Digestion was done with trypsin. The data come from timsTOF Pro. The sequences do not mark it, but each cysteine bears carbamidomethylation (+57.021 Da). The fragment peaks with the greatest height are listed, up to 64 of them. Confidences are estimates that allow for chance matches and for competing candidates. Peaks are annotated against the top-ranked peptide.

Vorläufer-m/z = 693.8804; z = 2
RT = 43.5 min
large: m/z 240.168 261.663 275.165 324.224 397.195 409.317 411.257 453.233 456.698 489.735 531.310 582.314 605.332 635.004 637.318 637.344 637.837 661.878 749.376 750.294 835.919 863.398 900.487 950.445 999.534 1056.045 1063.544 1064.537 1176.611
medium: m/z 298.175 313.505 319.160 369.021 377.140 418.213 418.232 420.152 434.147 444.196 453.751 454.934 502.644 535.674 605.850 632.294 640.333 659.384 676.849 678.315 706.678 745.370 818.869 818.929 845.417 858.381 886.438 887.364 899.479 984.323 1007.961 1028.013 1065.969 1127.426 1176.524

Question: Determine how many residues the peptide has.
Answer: Its length is 13 residues.

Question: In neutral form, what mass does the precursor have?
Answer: Multiplying (m/z − 1.00728) by 2 gives a neutral mass of 1385.746 Da.

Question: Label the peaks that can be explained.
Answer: {"y3 +GDK": 319.160, "y4 +V": 418.232, "y5 +L": 531.310, "y7 +AM[Oxidation]": 749.376, "y9 +SN": 950.445, "y10 +I": 1063.544, "y11 +I": 1176.611, "y12++ +P": 637.344, "b3 +IPI": 324.224, "y8-H2O": 845.417, "y10-CH4SO": 999.534, "internal PIIS": 411.257, "internal SNAM[Oxidation]": 420.152, "y10 iso1": 1064.537}

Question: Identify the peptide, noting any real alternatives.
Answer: IPIISNAM[Oxidation]LVGDK (almost certain)

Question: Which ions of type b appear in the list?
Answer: b3.

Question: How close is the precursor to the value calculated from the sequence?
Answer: The computed m/z is 693.8867; the error is therefore -9.1 ppm.

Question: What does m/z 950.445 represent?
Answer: m/z 950.445 is assigned as y9, that is, the last 9 residues (SNAMLVGDK), charge 1+.